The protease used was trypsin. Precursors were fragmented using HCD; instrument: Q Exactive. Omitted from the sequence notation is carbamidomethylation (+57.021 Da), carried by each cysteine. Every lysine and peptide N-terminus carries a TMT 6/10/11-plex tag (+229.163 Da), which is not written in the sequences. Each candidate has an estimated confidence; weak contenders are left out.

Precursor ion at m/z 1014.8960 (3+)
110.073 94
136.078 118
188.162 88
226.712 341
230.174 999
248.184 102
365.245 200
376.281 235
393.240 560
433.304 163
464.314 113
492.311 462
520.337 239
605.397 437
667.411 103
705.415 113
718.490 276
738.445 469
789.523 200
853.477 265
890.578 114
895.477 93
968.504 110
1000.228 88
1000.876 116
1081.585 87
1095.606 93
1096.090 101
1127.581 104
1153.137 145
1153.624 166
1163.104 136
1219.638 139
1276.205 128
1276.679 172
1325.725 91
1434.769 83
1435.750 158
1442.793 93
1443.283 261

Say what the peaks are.
376.281,y1 +K
433.304,y2 +G
520.337,y3 +S
667.411,y4 +F
738.445,y5 +A
853.477,y6 +D
968.504,y7 +D
1081.585,y8 +I
1435.750,y11 +PEQ
895.477,y14^2+ +RPT
1127.581,y18^2+
1163.104,y19^2+ +A
1219.638,y20^2+ +L
1325.725,y22^2+ +VL
393.240,b1 +Y
492.311,b2 +V
605.397,b3 +L
718.490,b4 +L
789.523,b5 +A
890.578,b6 +T
705.415,b10^2+
1095.606,b17^2+
365.245,a1
464.314,a2
136.078,Imm-Y
230.174,whole tag
1096.090,b17^2+ M+1

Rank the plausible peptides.
1. YVLLATYAERPTPEQIDDAFSGK, confident, 99%